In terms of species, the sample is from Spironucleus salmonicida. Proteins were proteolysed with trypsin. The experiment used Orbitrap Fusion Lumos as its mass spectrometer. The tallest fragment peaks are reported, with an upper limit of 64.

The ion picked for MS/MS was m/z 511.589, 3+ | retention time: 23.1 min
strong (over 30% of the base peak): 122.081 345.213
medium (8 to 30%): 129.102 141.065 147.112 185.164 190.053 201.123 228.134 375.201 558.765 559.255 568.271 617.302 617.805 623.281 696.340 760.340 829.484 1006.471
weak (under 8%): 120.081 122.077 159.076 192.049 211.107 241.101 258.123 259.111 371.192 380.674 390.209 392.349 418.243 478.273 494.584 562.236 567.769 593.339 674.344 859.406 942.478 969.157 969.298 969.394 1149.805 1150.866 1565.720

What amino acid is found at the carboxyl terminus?
K, lysine.

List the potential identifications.
ADIVQFVHTNM[Oxidation]NK
P(correct): 99%

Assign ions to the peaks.
immonium F = 120.081 | y1-H2O = 129.102 | y1 = 147.112 | a2 = 159.076 | int VQF = 375.201 | y6++ = 380.674 | y9-H2O++ = 558.765 | y9-NH3++ = 559.255 | y9++ = 567.769 | y10++ = 617.302 | y10++ iso1 = 617.805 | y5 = 623.281 | b6 = 674.344 | y6-CH4SO = 696.340 | y6 = 760.340 | y7 = 859.406 | y8-CH4SO = 942.478 | y8 = 1006.471

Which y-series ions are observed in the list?
y1, y5, y6, y7, y8, y9 and y10.

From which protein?
Large ribosomal subunit protein uL4 (SS50377_18866, V6LLG6), residues 29 to 41.